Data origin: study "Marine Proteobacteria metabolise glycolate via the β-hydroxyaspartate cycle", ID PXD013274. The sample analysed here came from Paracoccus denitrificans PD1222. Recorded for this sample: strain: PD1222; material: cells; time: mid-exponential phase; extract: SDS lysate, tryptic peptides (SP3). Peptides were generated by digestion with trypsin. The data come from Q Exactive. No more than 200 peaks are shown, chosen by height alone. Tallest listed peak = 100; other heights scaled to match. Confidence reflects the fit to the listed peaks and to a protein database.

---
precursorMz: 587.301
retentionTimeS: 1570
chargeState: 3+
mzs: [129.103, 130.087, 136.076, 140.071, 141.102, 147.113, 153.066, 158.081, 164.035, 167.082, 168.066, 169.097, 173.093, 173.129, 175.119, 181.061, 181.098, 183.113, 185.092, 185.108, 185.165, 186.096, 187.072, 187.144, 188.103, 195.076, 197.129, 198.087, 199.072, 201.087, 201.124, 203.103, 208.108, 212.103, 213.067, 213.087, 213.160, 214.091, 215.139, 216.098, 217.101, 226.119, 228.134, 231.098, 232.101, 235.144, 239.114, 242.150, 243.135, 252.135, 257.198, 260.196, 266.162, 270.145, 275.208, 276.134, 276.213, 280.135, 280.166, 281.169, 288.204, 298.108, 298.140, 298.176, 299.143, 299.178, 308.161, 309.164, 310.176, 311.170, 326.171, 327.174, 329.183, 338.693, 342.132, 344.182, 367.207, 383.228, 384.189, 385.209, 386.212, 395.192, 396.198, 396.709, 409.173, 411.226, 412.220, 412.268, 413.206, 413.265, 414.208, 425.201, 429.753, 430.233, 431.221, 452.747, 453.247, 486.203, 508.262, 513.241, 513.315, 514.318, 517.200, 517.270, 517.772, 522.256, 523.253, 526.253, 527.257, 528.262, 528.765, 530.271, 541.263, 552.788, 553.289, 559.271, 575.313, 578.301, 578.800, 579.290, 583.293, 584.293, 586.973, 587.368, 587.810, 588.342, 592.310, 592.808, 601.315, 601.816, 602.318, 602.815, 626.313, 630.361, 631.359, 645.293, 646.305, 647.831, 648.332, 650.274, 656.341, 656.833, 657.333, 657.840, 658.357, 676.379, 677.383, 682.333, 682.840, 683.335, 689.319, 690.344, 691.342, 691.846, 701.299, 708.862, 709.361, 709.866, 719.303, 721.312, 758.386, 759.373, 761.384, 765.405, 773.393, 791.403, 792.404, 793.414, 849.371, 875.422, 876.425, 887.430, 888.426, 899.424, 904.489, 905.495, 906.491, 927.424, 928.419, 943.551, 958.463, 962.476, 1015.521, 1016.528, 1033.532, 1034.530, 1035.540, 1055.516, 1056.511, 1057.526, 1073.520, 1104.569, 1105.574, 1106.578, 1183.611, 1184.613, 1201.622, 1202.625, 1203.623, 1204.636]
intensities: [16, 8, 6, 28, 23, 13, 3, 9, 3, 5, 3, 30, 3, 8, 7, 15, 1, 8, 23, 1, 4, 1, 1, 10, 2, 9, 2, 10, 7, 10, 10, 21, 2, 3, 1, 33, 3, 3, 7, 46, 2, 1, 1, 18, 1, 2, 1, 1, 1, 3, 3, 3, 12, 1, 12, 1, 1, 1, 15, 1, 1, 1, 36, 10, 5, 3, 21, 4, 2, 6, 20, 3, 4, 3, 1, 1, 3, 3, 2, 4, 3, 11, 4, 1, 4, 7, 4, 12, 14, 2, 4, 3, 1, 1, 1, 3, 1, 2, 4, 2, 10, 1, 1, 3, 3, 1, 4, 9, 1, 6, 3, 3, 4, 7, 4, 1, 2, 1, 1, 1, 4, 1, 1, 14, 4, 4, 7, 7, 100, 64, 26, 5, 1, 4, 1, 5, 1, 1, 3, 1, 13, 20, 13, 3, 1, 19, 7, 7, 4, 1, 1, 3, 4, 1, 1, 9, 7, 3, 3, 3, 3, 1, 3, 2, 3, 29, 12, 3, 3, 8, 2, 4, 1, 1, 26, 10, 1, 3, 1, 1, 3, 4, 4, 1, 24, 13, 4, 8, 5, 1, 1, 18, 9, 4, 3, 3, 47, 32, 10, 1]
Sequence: ETISQPAEIDYTHKK
Chance of being right: 99%
Could also be: none in contention
From protein: Elongation factor G (fusA, A1B023); Position in protein: 500-514; Order not fixed by the main ion series: E1-T2, S4-Q5
Peak assignments: 601.315 y10++ | 601.816 y10++ M+1 | 1201.622 y10 | 216.098 internal-SQ | 298.140 internal-PAE | 213.087 b2-H2O | 1202.625 y10 M+1 | 169.097 internal-PA | 791.403 y6 | 904.489 y7 | 602.318 y10++ M+2 | 1033.532 y8 | 141.102 internal-PA-CO | 203.103 a2 | 656.833 y11-NH3++ | 326.171 b3-H2O | 676.379 y5 | 1104.569 y9 | 231.098 b2 | 129.103 y1-H2O | 413.206 b4-H2O | 656.341 y11-H2O++ | 147.113 y1 | 1034.530 y8 M+1 | 657.333 y11-NH3++ M+1 | 275.208 y2 | 412.268 y3 | 792.404 y6 M+1 | 266.162 internal-HK | 187.144 internal-TI-CO | 198.087 internal-SQ-H2O | 201.124 internal-IS | 905.495 y7 M+1 | 201.087 internal-AE | 513.315 y4 | 1203.623 y10 M+2 | 1105.574 y9 M+1 | 708.862 y12++ | 526.253 internal-PAEID | 183.113 internal-IS-H2O | 173.129 internal-IS-CO | 130.087 y1-NH3 | 709.361 y12++ M+1 | 552.788 y9++ | 677.383 y5 M+1 | 215.139 internal-TI | 592.310 y10-H2O++ | 411.226 internal-PAEI | 592.808 y10-H2O++ M+1 | 136.076 Imm-Y | 311.170 internal-ISQ-H2O | 602.815 y10++ M+3 | 299.143 internal-PAE M+1 | 541.263 b5-H2O | 1015.521 y8-H2O | 553.289 y9++ M+1 | 1106.578 y9 M+2 | 414.208 b4-H2O M+1 | 1035.540 y8 M+2 | 508.262 y8-H2O++ | 329.183 internal-ISQ | 517.270 y8++ | 452.747 y7++ | 367.207 internal-THK | 173.093 internal-AE-CO | 530.271 internal-YTHK | 709.866 y12++ M+2 | 257.198 y2-H2O | 773.393 y6-H2O | 657.840 y11-NH3++ M+2 | 327.174 b3-H2O M+1 | 517.772 y8++ M+1 | 338.693 y5++ | 1184.613 y10-H2O M+1 | 793.414 y6 M+2 | 1183.611 y10-H2O | 214.091 b2-H2O M+1 | 384.189 internal-SQPA | 765.405 y13++ | 188.103 internal-SQ-CO | 217.101 internal-SQ M+1 | 197.129 internal-TI-H2O | 276.213 y2 M+1 | 689.319 internal-PAEIDY | 239.114 internal-TH | 226.119 internal-QP | 232.101 b2 M+1 | 344.182 b3 | 559.271 b5 | 906.491 y7 M+2 | 527.257 internal-PAEID M+1 | 453.247 y7++ M+1 | 1204.636 y10 M+3 | 430.233 internal-TISQ | 243.135 internal-EI | 1016.528 y8-H2O M+1 | 514.318 y4 M+1